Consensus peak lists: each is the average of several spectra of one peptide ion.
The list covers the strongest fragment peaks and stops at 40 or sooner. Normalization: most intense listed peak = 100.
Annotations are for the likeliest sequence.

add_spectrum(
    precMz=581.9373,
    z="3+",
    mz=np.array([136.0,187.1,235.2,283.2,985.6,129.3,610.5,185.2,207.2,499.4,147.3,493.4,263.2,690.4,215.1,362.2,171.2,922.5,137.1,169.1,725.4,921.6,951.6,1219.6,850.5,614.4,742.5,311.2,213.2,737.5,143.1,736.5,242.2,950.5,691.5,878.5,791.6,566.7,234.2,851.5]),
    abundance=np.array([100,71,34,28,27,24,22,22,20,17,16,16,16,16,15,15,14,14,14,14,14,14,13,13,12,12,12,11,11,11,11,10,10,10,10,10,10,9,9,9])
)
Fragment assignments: 136.0 = imm(Y); 147.3 = y1; 187.1 = a2; 215.1 = b2; 234.2 = y2; 263.2 = b4^2; 362.2 = y4; 493.4 = y10^2; 499.4 = y5; 566.7 = y11^2; 610.5 = y12^2; 614.4 = y6; 725.4 = y7-NH3; 742.5 = y7; 985.6 = y10; 1219.6 = y12
Best hit: DVYFSFGSVQDHGASK
ID confidence: 99%
Modifications: none; Molecular formula: C78H110N20O26; Calculated mass: 1742.7900 Da; Intensity explained: 52%; Bond coverage: 10 of 15

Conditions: The sample was prepared from Zea mays. Tandem mass spectra were obtained by HCD. MS2 resolution: low (0.5 m/z tolerance).